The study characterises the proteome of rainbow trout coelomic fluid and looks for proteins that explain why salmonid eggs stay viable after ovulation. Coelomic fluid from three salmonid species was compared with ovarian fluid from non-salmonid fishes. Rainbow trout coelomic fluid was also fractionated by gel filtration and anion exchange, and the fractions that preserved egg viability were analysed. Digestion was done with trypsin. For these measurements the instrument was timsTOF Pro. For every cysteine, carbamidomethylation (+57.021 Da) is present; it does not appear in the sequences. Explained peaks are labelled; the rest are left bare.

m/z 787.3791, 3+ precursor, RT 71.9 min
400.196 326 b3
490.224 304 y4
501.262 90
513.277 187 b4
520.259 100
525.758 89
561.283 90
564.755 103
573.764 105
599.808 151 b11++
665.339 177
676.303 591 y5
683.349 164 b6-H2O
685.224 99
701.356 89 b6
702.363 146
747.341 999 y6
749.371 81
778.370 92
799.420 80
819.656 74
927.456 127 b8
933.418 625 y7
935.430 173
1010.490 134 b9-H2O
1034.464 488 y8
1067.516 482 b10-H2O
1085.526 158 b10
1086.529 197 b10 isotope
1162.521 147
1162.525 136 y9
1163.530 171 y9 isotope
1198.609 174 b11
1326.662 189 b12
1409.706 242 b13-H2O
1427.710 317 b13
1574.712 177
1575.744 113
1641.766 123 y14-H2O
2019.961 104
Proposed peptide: YHVITSPETGLQTWAWADER, probability 99%
PTMs: none; Molecular formula: C107H154N28O33; Theoretical neutral mass: 2359.1233 Da; Mass error: -3.3 ppm; Intensity explained: 76%; Bonds covered: 11 of 19; Observed mass: 2359.115 Da; Order taken from the database: Y1-V3, T5-S6, P7-E8, T9-G10, A17-R20